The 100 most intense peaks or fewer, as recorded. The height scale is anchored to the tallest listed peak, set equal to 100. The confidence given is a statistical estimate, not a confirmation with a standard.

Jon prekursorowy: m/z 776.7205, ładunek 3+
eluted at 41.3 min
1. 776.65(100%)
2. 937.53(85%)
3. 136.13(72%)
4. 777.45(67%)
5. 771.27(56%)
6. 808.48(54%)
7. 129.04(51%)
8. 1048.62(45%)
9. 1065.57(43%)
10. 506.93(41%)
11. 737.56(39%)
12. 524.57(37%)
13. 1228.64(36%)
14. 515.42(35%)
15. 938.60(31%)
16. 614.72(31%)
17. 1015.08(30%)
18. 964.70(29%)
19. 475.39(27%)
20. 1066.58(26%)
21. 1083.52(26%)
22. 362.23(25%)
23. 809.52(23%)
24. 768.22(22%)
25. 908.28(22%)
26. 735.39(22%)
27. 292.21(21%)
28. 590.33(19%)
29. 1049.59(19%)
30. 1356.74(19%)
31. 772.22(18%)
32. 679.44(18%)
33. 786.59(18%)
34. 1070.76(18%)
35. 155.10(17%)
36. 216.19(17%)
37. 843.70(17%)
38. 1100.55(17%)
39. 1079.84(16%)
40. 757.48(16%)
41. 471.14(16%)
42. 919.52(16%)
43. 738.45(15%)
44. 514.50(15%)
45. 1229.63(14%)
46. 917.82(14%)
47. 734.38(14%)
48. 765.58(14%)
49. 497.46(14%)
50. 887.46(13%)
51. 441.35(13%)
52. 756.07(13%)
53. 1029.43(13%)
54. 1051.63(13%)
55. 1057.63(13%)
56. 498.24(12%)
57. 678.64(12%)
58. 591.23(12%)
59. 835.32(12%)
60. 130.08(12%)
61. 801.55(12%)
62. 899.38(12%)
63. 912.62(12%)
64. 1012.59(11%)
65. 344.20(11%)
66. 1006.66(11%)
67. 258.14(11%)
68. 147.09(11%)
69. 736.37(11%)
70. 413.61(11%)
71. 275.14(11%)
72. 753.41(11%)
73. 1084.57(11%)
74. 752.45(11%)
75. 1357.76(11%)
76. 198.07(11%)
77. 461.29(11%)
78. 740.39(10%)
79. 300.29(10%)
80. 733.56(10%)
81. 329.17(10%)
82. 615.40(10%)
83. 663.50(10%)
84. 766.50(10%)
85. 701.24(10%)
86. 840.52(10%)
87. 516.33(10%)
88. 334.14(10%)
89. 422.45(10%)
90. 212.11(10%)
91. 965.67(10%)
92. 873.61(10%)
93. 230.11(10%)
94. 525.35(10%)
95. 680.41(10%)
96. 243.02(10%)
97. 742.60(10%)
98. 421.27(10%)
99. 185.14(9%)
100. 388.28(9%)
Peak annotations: y1 = 147.09 | y2 = 275.14 | y3 = 362.23 | y4 = 475.39 | y5 = 590.33 | y6 = 737.56 | y7 = 808.48 | y8 = 937.53 | y9 = 1065.57 | y10 = 1228.64 | y10(2+) = 614.72 | y12 = 1356.74 | y14(2+) = 786.59 | y14(3+) = 524.57 | y15(2+) = 843.70 | y16(2+) = 908.28 | y17(2+) = 964.70 | y18(2+) = 1015.08 | b6 = 757.48 | b9 = 1029.43 | b9(2+) = 515.42 | b10 = 1100.55 | y1-H2O = 129.04 | y8-H2O = 919.52 | b6-NH3 = 740.39 | imm Y = 136.13 | y6+i = 738.45 | y7+i = 809.52 | y8+i = 938.60 | y9+i = 1066.58 | y10+i = 1229.63 | y12+i = 1357.76
Rank 1: [Carbamyl]-KQTIENSQGAYQEAFDISKK
Probability correct: 50%
Other contenders: K[Carbamyl]QTIENSQGAYQEAFDISKK, 30%; something unlisted, 20%
The site of the modification is ambiguous.
Neutral mass: 2327.140 Da

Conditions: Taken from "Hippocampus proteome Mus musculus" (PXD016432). Source organism: Mus musculus. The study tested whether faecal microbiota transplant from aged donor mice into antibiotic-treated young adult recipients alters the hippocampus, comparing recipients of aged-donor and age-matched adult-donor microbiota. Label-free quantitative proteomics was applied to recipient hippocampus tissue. Protease: trypsin. Fragment spectra were generated by HCD and measured on Orbitrap Fusion ETD. MS2 resolution: low (0.5 m/z tolerance).